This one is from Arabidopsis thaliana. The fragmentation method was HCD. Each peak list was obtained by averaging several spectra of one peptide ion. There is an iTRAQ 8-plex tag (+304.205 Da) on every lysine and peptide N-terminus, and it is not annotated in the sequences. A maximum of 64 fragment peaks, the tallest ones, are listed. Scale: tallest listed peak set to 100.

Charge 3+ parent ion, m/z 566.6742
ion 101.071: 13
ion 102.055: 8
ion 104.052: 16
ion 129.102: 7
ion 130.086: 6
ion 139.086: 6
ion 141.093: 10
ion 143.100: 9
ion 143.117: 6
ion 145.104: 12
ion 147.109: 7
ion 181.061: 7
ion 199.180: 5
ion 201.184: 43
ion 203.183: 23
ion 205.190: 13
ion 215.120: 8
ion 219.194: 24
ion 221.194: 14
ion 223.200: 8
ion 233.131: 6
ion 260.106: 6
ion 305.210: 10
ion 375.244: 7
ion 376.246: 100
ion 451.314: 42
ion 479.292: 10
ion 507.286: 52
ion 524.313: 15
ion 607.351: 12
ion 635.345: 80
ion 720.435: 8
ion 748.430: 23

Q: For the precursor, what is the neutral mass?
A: 1697.001 Da, calculated as (m/z − 1.00728) × 3.

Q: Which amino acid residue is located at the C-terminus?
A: Lysine, symbol K.

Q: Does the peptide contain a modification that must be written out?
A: No.

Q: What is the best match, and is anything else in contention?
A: AMQLLESGLK, probability 99%

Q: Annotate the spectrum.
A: 101.07 is imm Q; 102.06 is imm E; 104.05 is imm M; 260.11 is int. MQ; 305.21 is tag ion; 376.25 is b1; 451.31 is y1; 479.29 is a2; 507.29 is b2; 607.35 is a3; 635.35 is b3; 720.44 is a4; 748.43 is b4

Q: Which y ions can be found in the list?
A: y1.

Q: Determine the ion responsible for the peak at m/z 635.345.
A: For m/z 635.345, the assignment is b3: the first 3 residues (AMQ), charge 1+.